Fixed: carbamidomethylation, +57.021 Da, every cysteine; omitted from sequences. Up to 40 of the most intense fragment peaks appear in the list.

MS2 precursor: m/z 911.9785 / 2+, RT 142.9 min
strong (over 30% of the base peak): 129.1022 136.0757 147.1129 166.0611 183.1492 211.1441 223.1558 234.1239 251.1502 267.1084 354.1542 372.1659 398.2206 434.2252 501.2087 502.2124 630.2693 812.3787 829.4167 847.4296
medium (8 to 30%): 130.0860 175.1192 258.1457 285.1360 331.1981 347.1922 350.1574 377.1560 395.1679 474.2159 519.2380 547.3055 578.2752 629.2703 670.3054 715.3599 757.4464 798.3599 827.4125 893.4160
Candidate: IHFM(ox)LSSYAPIISAEK (90%)
PTMs: oxidation on M4; Monoisotopic mass: 1821.9335 Da; Error: +4.9 ppm; Explained intensity: 33%; Cleavages seen: 7 of 15; Observed mass: 1821.942 Da; Order not fixed by the main ion series: I1-H2, M4-A9, P10-I11, A14-E15
Annotated peaks:
m/z 129.10: y1-H2O
m/z 130.09: y1-NH3
m/z 136.08: imm Y
m/z 147.11: y1
m/z 223.16: a2
m/z 251.15: b2
m/z 258.15: y2-H2O
m/z 347.19: y3
m/z 398.22: b3
m/z 434.23: y4
m/z 547.31: y5
m/z 757.45: y7

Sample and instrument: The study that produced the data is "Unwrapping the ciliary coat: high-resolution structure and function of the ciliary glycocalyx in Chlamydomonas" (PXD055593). Source organism: Chlamydomonas reinhardtii. Experimental condition: strain: M32; genotype: wild type; material: isolated cilia. Protease: trypsin. The peptide ions were fragmented by HCD; the mass spectrometer was Q Exactive HF.